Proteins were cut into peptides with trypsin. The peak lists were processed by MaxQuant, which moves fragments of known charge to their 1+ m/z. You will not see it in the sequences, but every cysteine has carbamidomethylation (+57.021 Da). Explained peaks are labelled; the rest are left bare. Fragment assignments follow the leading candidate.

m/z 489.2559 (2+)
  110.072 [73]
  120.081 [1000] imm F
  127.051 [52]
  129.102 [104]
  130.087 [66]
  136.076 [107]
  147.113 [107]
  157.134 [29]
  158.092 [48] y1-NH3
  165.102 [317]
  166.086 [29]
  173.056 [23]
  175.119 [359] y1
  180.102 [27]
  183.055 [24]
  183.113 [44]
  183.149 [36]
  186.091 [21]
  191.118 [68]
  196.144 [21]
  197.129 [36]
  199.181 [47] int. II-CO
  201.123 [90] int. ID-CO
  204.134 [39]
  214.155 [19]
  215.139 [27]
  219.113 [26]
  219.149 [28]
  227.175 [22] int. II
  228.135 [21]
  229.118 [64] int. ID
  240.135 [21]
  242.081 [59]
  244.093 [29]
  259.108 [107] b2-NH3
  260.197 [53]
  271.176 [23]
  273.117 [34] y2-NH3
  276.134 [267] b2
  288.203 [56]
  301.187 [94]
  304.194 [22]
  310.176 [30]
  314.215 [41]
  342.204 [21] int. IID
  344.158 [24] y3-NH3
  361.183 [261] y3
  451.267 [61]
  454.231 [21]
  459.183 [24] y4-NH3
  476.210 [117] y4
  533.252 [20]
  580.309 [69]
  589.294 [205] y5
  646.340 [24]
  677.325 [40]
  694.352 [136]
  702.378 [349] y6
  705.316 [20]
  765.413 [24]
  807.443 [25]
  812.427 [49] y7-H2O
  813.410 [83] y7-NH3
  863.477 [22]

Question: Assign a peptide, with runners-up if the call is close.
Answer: FQIIDADR
Est. probability: 0.99

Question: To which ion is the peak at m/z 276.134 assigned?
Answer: The ion at m/z 276.134 is b2, corresponding to the first 2 residues (FQ), charge 1+.

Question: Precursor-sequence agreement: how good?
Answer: The calculated m/z comes out at 489.2562, for an error of -0.6 ppm.

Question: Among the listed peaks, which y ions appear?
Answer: y1, y3, y4, y5 and y6.